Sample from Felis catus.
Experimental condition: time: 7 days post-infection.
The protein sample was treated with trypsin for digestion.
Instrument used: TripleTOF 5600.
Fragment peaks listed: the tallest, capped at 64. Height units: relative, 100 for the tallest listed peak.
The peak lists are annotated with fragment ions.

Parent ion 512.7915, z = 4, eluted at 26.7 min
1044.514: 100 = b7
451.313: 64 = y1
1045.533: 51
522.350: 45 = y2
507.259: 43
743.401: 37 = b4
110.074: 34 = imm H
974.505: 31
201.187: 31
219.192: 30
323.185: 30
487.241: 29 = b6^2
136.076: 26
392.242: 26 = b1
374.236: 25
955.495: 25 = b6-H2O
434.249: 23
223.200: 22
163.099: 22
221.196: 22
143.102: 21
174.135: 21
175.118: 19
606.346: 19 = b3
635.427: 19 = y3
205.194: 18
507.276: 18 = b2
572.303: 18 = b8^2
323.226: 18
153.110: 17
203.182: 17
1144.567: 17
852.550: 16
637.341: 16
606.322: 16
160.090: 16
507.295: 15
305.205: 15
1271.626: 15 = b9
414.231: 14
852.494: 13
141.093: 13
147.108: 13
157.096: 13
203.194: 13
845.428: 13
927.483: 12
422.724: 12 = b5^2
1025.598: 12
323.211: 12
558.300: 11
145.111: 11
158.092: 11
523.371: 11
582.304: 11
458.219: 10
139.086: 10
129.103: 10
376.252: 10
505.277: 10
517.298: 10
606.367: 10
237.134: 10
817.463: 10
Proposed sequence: (+304.21)-SDVHTEAVQAALAK(+304.21), confident
PTMs: an iTRAQ 8-plex tag on the N-terminus and an iTRAQ 8-plex tag on K14
Share of listed intensity explained: 35%
Bond coverage: 12 of 13
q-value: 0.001